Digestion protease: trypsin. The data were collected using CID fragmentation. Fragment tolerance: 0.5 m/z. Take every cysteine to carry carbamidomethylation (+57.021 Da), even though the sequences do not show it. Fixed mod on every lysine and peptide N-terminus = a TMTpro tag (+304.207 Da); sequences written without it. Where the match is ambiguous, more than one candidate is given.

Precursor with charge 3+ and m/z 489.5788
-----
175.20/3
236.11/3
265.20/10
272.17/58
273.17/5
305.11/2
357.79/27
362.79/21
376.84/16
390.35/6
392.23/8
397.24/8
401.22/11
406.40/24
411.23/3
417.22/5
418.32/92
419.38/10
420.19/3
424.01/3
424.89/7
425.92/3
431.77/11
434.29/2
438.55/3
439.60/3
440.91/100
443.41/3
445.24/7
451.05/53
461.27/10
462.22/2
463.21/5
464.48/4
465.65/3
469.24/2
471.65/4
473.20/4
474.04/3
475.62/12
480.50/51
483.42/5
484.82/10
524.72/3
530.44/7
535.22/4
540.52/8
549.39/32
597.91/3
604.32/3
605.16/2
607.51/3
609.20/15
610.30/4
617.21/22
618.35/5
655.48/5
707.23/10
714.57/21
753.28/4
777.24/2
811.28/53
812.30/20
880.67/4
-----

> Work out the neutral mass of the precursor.
1465.715 Da; that is (m/z − 1.00728) times 3.

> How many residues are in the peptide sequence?
Its length is 10 residues.

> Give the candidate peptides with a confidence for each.
1. LAPS[+79.9663]PSEEPR, almost certain, 99%

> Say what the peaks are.
175.20 [y(1)] | 272.17 [y(2)] | 401.22 [y(3)] | 617.21 [y(5)] | 357.79 [y(6)(2+)] | 418.32 [b(1)] | 469.24 [b(6)(2+)] | 392.23 [y(7)-H3PO4(2+)] | 655.48 [b(4)-H3PO4] | 376.84 [b(5)-H3PO4(2+)] | 484.82 [b(7)-H3PO4(2+)] | 549.39 [b(8)-H3PO4(2+)] | 597.91 [b(9)-H3PO4(2+)] | 390.35 [a(1)] | 461.27 [a(2)] | 440.91 [y(8)-H3PO4(2+) or y(7)(2+)] | 419.38 [b(1)+i] | 618.35 [y(5)+i]

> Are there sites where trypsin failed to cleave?
There are none.

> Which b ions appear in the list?
b1 and b6.

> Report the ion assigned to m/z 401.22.
Ion: y(3). m/z: 401.22. Corresponds to the last 3 residues (EPR), charge 1+.